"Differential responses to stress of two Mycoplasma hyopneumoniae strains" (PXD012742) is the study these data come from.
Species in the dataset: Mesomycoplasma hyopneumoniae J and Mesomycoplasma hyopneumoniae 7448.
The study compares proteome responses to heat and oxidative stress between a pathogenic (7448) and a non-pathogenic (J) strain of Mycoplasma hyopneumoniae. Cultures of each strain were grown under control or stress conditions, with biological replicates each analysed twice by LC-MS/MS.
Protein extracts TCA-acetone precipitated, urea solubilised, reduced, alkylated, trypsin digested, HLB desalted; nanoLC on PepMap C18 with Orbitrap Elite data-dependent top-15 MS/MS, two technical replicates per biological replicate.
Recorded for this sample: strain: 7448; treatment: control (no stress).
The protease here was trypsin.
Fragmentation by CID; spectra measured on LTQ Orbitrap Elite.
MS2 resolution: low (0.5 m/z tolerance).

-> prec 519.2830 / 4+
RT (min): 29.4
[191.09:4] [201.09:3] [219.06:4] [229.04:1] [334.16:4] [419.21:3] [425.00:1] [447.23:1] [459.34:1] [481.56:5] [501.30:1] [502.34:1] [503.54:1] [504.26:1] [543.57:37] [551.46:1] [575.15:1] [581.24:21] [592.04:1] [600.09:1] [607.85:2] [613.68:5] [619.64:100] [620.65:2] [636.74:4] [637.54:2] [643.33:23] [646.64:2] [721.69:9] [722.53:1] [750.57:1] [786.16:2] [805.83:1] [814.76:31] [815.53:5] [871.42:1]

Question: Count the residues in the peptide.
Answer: 19 amino acid residues.

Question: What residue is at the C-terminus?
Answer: K (lysine).

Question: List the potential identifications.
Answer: FADIGEGLHEGVVAQIYKK (confident, 99%)

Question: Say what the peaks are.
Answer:
- y11²⁺, 636.74
- y13²⁺, 721.69
- y13³⁺, 481.56
- y15²⁺, 814.76
- y15³⁺, 543.57
- y16³⁺, 581.24
- y17³⁺, 619.64
- b2, 219.06
- b3, 334.16
- b2-H2O, 201.09
- a2, 191.09
- y18³⁺ or b18³⁺, 643.33